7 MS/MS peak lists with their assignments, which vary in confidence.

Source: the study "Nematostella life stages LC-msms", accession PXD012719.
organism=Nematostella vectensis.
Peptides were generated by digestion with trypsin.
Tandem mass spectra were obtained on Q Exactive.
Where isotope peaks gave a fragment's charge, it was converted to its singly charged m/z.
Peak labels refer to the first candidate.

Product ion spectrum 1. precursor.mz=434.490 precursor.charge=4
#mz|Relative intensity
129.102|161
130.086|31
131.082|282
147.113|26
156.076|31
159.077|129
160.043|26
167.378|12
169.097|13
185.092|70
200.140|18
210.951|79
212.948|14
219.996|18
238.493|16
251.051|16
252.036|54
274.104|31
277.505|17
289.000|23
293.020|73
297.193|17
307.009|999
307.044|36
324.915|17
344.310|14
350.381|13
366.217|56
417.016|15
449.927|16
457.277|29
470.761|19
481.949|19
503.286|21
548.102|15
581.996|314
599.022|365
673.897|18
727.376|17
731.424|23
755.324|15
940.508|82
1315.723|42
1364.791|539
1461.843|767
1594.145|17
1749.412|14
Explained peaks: 147.113 [y1+ +K]; 457.277 [y5+]; 940.508 [y9+]; 470.761 [y9++]; 1364.791 [y13+]; 1461.843 [y14+ +P]; 731.424 [y14++]; 366.217 [y14++++]; 159.077 [b2+ +SA]; 274.104 [b3+ +D]; 129.102 [y1-H2O+]; 130.086 [y1-NH3+]; 200.140 [y2-H2O+]; 673.897 [y13-H2O++]; 131.082 [a2+]; 169.097 [PA internal]; 297.193 [PAK internal]
Match: SADPPAKKPEEKPAAAK (0.90)
Modifications: none; Explained intensity: 48%; Protein match: Elongation factor 1-delta (NEMVEDRAFT_v1g219557, A7SYL3)

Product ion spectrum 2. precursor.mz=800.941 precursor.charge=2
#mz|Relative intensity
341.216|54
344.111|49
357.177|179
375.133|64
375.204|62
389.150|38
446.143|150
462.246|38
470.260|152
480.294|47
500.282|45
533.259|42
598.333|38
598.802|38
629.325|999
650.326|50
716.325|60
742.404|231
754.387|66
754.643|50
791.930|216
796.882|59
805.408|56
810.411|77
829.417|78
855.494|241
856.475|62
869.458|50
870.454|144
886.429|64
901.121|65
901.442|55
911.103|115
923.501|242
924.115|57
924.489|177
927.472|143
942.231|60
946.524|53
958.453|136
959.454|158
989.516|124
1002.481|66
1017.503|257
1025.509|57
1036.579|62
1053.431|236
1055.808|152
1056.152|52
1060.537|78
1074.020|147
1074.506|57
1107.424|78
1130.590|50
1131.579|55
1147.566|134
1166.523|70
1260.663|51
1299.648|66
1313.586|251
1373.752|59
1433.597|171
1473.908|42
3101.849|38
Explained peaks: 989.516 [y9+]; 1060.537 [y10+ +A]; 1147.566 [y11+ +S]; 1260.663 [y12+ +L]; 1373.752 [y13+ +L]; 341.216 [b3+ +QVL]; 901.442 [y8-NH3+]; 791.930 [precursor-H2O++]
Match: QVLLSAAEAAEMIVR (0.90)
Modifications: none; Explained intensity: 11%

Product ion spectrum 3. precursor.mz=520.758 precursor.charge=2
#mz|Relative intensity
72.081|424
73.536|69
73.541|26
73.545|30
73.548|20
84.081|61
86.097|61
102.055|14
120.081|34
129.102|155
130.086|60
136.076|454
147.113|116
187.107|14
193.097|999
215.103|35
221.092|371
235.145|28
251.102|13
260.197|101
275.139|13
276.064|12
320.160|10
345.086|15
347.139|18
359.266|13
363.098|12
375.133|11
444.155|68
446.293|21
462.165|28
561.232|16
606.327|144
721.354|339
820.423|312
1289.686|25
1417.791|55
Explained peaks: 147.113 [y1+ +K]; 260.197 [y2+ +L]; 359.266 [y3+ +V]; 446.293 [y4+ +S]; 606.327 [y5+ +C(cam)]; 721.354 [y6+ +D]; 820.423 [y7+ +V]; 221.092 [b2+ +GY]; 320.160 [b3+ +V]; 129.102 [y1-H2O+]; 130.086 [y1-NH3+]; 193.097 [a2+]; 187.107 [SV internal]; 215.103 [VD internal]; 276.064 [DC(cam) internal]; 345.086 [DC(cam)S-H2O internal]; 347.139 [C(cam)SV internal]; 363.098 [DC(cam)S internal]; 375.133 [VDC(cam) internal]; 462.165 [VDC(cam)S internal]; 72.081 [imm V]; 84.081 [imm K-NH3]; 86.097 [imm L/I]; 136.076 [imm Y]
Match: GYVDC(cam)SVLK (0.99)
Modifications: carbamidomethylation on C5; Explained intensity: 90%; Protein match: Uncharacterized protein (NEMVEDRAFT_v1g247512, A7SUN8)

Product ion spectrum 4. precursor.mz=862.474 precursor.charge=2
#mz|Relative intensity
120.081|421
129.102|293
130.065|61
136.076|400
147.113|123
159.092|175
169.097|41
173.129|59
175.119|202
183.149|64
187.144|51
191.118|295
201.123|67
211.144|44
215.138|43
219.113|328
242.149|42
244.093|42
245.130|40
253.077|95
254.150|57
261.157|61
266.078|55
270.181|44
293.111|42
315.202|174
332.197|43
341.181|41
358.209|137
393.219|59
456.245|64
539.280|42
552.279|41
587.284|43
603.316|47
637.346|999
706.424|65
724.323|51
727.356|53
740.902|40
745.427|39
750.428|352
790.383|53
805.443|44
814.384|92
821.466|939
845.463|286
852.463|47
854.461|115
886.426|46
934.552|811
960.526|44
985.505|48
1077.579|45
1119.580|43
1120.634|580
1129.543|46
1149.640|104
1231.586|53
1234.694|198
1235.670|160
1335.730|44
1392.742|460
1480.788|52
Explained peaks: 175.119 [y1+ +R]; 393.219 [y3+ +AF]; 637.346 [y5+ +PF]; 750.428 [y6+ +L]; 821.466 [y7+ +A]; 934.552 [y8+ +I]; 1120.634 [y9+ +W]; 1335.730 [y11+ +TN]; 1392.742 [y12+ +G]; 219.113 [b2+ +AF]; 332.197 [b3+ +I]; 790.383 [b7+]; 587.284 [b6-NH3+]; 191.118 [a2+]; 183.149 [LP-CO internal]; 211.144 [LP internal]; 245.130 [PF internal]; 120.081 [imm F]; 159.092 [imm W]
Match: AFIGTNWIALPFAFR (0.99)
Modifications: none; Explained intensity: 61%; Protein match: Amino acid transporter transmembrane domain-containing protein (NEMVEDRAFT_v1g83962, A7RJI1)

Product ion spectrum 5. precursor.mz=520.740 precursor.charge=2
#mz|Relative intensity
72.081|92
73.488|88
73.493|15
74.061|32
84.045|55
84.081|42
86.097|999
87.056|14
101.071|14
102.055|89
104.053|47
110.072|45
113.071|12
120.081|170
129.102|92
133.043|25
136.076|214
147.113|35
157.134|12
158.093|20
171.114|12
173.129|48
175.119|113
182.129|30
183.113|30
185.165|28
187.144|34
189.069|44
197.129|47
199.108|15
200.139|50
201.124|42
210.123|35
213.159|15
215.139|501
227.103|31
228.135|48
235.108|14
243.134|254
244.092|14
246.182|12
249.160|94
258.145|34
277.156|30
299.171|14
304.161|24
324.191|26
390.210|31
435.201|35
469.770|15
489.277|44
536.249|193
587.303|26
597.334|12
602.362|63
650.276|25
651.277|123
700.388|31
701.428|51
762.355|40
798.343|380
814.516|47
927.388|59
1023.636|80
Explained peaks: 175.119 [y1+ +R]; 304.161 [y2+ +E]; 435.201 [y3+ +M]; 536.249 [y4+ +T]; 651.277 [y5+ +D]; 798.343 [y6+ +F]; 927.388 [y7+ +E]; 243.134 [b2+ +LE]; 158.093 [y1-NH3+]; 215.139 [a2+]; 74.061 [imm T]; 84.045 [imm E-H2O]; 86.097 [imm L/I]; 102.055 [imm E]; 104.053 [imm M]; 120.081 [imm F]
Match: LEFDTMER (0.99)
Modifications: none; Explained intensity: 62%; Protein match: NADH dehydrogenase [ubiquinone] iron-sulfur protein 4, mitochondrial (NEMVEDRAFT_v1g236104, A7SYP5)

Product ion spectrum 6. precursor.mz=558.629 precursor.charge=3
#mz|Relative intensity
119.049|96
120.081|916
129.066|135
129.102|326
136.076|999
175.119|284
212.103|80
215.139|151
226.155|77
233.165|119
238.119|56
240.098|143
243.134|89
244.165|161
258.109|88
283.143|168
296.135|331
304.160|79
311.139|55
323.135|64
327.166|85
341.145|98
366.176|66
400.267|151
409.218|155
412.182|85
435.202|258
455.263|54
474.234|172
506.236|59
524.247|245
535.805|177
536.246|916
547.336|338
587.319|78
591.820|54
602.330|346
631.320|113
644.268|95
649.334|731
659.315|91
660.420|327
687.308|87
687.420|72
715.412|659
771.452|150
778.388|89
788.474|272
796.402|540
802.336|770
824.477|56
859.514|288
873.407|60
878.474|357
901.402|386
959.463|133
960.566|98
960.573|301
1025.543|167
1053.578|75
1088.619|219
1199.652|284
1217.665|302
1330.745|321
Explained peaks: 175.119 [y1+ +R]; 304.160 [y2+ +E]; 435.202 [y3+ +M]; 536.246 [y4+ +T]; 649.334 [y5+ +L]; 796.402 [y6+ +F]; 959.463 [y7+ +Y]; 226.155 [b2+ +KP]; 455.263 [b5+ +GTA]; 602.330 [b6+ +F]; 715.412 [b7+ +I]; 878.474 [b8+ +Y]; 1025.543 [b9+ +F]; 631.320 [y5-H2O+]; 778.388 [y6-H2O+]; 687.420 [a7+]; 215.139 [LT internal]; 283.143 [YF-CO internal]; 311.139 [YF internal]; 327.166 [PGTA internal]; 474.234 [PGTAF internal]; 587.319 [PGTAFI internal]; 120.081 [imm F]; 136.076 [imm Y]
Match: KPGTAFIYFLTMER (0.99)
Modifications: none; Explained intensity: 51%; Protein match: HMG box domain-containing protein (NEMVEDRAFT_v1g88472, A7RP25)

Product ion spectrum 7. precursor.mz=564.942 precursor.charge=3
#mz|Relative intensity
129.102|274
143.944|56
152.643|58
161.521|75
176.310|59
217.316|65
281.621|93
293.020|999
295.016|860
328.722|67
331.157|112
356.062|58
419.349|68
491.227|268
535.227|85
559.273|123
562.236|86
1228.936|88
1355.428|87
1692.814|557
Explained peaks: 491.227 [y4+]; 562.236 [b5+]; 281.621 [b5++]; 331.157 [b6++ +V]; 129.102 [y1-H2O+]; 559.273 [precursor-NH3+++]; 1692.814 [precursor+]
Match: HSAEHVAENVKPSC(cam)K (0.60)